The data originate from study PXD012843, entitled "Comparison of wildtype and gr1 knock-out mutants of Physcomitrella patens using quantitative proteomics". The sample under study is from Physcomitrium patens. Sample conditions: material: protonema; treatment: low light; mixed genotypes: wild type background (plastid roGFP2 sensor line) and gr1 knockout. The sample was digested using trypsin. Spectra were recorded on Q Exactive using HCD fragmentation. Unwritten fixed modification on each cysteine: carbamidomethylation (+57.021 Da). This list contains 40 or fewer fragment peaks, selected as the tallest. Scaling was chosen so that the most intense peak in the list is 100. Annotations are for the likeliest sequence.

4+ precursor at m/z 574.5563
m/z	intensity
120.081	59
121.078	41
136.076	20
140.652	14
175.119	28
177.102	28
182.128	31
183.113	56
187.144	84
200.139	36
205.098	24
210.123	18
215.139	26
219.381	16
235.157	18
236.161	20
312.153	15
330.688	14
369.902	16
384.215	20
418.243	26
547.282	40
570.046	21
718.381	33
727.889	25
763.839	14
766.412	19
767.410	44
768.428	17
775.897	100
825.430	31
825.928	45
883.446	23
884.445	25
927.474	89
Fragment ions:
175.119 → y1+ +R
418.243 → y3+ +KD
547.282 → y4+ +E
330.688 → y5++ +I
718.381 → y11++
775.897 → y12++ +D
825.430 → y13++ +V
927.474 → y15++ +GF
210.123 → b2-H2O+
312.153 → b3-NH3+
727.889 → b13-H2O++
200.139 → a2+
177.102 → int. GF-CO
187.144 → int. TL-CO
205.098 → int. GF
215.139 → int. TL
120.081 → imm. F
136.076 → imm. Y
825.928 → y13++ iso1
Call: QVTLGFVDLLRDDYIEKDR, 0.90
Formula: C102H163N27O33 | Monoisotopic mass: 2294.1907 Da | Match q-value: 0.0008 | Protein's organism: Physcomitrium patens | Observed mass: 2294.196 Da | Order not fixed by the main ion series: Q1-L4, G5-F6, L9-Y14, K17-D18